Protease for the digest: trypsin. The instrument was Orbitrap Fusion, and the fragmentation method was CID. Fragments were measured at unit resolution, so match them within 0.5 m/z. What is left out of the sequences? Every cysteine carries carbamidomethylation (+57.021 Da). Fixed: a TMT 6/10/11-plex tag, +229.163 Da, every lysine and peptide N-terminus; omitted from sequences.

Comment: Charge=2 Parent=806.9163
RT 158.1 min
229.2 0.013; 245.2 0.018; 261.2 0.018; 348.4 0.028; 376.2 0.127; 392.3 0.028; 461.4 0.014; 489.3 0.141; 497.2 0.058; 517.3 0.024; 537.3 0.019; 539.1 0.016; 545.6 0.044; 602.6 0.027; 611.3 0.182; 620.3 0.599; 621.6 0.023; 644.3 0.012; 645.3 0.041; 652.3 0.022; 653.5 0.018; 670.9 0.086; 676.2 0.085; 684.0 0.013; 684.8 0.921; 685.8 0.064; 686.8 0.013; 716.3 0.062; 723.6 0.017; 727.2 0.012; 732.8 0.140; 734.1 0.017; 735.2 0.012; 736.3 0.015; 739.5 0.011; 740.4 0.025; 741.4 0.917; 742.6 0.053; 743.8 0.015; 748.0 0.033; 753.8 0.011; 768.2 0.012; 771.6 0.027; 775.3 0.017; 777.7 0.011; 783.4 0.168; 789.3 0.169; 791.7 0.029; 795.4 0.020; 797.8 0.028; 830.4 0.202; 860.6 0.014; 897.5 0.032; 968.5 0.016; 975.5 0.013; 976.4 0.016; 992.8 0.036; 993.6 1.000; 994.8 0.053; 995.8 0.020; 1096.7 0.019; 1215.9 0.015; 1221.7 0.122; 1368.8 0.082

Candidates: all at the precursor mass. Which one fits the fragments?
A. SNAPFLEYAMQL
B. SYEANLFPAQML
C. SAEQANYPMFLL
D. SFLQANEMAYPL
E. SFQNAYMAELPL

Answer: C

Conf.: 0.99
Marked peaks:
- 993.6: b7
- 620.3: y5
- 830.4: b6
- 783.4: y6
- 489.3: a3
- 1221.7: b9
- 1368.8: b10
- 716.3: b5
- 645.3: b4
- 897.5: y7
- 797.8: precursor-H2O++
- 392.3: y3
- 517.3: b3
- 245.2: y2